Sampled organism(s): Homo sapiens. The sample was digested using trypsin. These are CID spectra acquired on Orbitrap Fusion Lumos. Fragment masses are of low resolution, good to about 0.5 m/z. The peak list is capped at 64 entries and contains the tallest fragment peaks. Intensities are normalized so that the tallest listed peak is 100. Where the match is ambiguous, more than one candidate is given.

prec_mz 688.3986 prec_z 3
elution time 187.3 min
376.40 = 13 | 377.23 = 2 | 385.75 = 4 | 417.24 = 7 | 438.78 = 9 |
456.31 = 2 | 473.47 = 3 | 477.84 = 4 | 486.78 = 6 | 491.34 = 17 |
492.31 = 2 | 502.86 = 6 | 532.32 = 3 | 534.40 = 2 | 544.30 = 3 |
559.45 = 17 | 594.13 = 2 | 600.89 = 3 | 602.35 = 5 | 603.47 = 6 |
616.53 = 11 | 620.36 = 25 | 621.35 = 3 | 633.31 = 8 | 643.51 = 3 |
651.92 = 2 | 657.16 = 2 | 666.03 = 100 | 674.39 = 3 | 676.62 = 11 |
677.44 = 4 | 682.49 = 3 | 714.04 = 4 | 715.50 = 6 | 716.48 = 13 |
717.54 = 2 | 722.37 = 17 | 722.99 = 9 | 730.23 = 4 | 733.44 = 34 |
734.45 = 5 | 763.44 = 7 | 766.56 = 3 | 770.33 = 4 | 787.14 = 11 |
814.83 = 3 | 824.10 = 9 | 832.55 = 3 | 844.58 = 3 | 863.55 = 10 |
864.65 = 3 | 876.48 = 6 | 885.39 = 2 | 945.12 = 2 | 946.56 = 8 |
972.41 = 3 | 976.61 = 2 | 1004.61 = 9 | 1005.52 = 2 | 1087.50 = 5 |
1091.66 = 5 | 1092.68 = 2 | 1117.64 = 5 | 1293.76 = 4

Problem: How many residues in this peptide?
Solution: Peptide length = 14 residues.

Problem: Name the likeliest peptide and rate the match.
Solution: [+229.1629]-ALDYALQINVIEDK[+229.1629] (confidence 99%)

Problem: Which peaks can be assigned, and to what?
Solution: 376.40: y1 | 491.34: y2 | 620.36: y3 | 733.44: y4 | 832.55: y5 | 946.56: y6 | 763.44: b5 | 876.48: b6 | 438.78: b6^2 | 1004.61: b7 | 502.86: b7^2 | 1117.64: b8 | 559.45: b8^2 | 616.53: b9^2 | 666.03: b10^2 | 722.37: b11^2 | 787.14: b12^2 | 844.58: b13^2 | 602.35: y3-H2O | 715.50: y4-H2O | 716.48: y4-NH3 | 674.39: b4-H2O | 377.23: y1 13C | 492.31: y2 13C | 621.35: y3 13C | 717.54: y4-NH3 13C | 734.45: y4 13C | 1005.52: b7 13C

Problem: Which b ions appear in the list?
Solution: b5, b6, b7, b8, b9, b10, b11, b12 and b13.